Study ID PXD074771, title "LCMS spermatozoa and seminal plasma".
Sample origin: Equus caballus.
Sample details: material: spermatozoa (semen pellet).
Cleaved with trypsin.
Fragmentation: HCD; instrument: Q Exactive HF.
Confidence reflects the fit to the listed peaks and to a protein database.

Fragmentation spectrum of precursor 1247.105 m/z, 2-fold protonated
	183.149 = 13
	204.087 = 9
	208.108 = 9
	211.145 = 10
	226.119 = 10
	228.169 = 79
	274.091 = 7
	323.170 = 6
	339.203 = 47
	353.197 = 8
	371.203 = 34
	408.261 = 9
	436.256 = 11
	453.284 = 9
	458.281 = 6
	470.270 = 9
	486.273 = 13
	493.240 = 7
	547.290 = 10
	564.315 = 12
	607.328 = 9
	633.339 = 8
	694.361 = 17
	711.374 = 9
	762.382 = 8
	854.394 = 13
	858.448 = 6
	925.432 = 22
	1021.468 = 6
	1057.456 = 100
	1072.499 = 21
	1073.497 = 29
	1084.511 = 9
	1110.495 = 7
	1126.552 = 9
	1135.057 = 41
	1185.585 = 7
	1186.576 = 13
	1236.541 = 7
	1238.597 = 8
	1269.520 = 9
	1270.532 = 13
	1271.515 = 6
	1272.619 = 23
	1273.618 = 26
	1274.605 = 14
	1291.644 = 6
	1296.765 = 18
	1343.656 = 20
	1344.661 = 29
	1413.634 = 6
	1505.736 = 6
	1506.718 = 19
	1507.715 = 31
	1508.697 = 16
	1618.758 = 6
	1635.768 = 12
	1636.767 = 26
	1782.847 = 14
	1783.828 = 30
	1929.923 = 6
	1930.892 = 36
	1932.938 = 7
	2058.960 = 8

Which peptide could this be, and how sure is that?
GPAPLQFFEYASIFAC[Carbamidomethyl]SHVHSK [99%]

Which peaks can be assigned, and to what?
208.108 b3-H2O
226.119 b3
323.170 b4
339.203 internal-PLQ
353.197 y3-H2O
371.203 y3
408.261 a5
436.256 b5
470.270 y4
486.273 internal-PLQF
547.290 b6-NH3
564.315 b6
607.328 y5
633.339 internal-PLQFF
694.361 y6
711.374 b7
762.382 internal-PLQFFE
854.394 y7
858.448 b8
925.432 y8
1072.499 y9
1185.585 y10
1238.597 precursor-NH3^2
1272.619 y11
1273.618 y11 isotope
1343.656 y12
1344.661 y12 isotope
1506.718 y13
1507.715 y13 isotope
1635.768 y14
1782.847 y15

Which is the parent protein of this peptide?
Metalloproteinase inhibitor 2 (A0A3Q2H3B8), residues 69 to 90.